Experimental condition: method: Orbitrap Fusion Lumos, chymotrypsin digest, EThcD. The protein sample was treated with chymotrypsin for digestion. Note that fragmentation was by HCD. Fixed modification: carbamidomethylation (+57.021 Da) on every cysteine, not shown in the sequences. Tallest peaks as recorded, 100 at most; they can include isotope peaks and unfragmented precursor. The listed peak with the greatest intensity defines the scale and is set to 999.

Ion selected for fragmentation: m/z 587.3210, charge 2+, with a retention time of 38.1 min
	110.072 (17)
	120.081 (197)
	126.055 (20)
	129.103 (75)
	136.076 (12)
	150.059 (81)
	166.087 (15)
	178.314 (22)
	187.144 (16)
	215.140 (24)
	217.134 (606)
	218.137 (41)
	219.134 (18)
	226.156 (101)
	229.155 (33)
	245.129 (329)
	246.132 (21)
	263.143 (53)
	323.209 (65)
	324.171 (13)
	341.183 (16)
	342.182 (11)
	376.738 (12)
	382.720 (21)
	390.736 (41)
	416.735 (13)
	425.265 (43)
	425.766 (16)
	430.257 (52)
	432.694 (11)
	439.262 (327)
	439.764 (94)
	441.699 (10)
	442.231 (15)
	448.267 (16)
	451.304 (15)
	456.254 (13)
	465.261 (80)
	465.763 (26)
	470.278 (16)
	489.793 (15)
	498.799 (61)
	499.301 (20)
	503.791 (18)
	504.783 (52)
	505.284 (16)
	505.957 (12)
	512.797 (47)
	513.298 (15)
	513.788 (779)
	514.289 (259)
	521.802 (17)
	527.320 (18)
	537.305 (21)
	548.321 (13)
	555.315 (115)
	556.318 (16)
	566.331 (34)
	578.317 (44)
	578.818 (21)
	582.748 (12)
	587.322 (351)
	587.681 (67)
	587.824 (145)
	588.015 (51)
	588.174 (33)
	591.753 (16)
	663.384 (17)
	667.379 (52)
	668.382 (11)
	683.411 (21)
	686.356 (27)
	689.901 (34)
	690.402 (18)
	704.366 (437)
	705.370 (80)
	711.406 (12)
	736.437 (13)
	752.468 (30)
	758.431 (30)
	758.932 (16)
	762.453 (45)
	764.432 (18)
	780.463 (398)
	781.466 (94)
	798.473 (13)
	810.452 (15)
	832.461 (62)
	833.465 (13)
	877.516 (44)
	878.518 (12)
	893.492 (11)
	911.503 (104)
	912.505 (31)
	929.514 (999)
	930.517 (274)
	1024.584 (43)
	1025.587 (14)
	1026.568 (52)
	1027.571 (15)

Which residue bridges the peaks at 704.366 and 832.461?
Measured gap 128.095 versus residue mass 128.095: a match to lysine (K).

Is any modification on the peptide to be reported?
No, none.

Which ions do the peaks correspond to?
150.06	y1
263.14	y2
704.37	y6
832.46	y7
416.74	y7++
929.51	y8
465.26	y8++
1026.57	y9
513.79	y9++
245.13	b2
470.28	b4
810.45	b7
911.50	b8
456.25	b8++
1024.58	b9
512.80	b9++
686.36	y6-H2O
504.78	y9-H2O++
324.17	b3-H2O
893.49	b8-H2O
503.79	b9-H2O++
217.13	a2
578.32	prec-H2O++
587.32	prec++
187.14	TL-CO internal
215.14	TL internal
226.16	PK internal
323.21	PPK internal
341.18	PKD internal
442.23	PKDT internal
451.30	PKPK internal
555.32	PKDTL internal
566.33	PKPKD internal
663.38	PPKPKD internal
667.38	PKPKDT internal
120.08	F immonium
218.14	a2 13C
246.13	b2 13C
465.76	y8++ 13C
505.28	y9-H2O++ 13C
513.30	b9++ 13C
514.29	y9++ 13C
556.32	PKDTL internal 13C
578.82	prec-H2O++ 13C
587.82	prec++ 13C
668.38	PKPKDT internal 13C
705.37	y6 13C
833.47	y7 13C
912.51	b8 13C
930.52	y8 13C
1025.59	b9 13C
1027.57	y9 13C

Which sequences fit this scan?
FPPKPKDTLM
How sure: 0.99
Other candidates: nothing close

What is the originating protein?
Immunoglobulin gamma-1 heavy chain (P0DOX5), residues 245 to 254; the same sequence is also encoded elsewhere (other genes: 4).